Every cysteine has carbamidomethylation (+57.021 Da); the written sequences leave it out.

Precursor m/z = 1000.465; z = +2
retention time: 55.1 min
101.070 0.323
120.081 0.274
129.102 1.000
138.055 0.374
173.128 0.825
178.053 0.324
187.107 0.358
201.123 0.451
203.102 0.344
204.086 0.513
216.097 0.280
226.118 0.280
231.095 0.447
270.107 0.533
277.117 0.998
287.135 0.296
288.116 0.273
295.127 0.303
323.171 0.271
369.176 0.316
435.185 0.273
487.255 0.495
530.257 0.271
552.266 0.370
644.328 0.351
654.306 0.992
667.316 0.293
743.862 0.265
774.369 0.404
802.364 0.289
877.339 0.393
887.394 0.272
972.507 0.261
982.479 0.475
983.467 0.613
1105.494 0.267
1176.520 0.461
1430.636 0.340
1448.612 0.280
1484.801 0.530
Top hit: TVGSKSQSNESAGSQVGTEF
Certainty: 90%
Other candidates: -
Formula: C81H130N24O35
Bond coverage: 5 of 19
Species: Mus musculus
Marked peaks: [(101.070, "Q immonium"), (120.081, "F immonium"), (173.128, "a(2)"), (201.123, "b(2)"), (216.097, "int SAG"), (270.107, "int ESA-H2O"), (277.117, "y(2)-H2O"), (288.116, "int ESA"), (295.127, "y(2)"), (435.185, "y(4)-H2O"), (552.266, "y(5)"), (774.369, "b(16)(2+)"), (1105.494, "b(11)"), (1430.636, "b(15)-H2O")]

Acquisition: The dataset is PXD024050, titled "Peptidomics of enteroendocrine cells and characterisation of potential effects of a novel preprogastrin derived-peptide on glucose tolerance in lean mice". Organism(s): Mus musculus. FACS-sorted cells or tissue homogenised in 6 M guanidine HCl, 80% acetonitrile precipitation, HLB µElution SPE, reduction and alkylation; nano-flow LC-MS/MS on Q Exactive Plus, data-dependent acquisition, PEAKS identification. Digestion: none; peptides measured without protease treatment.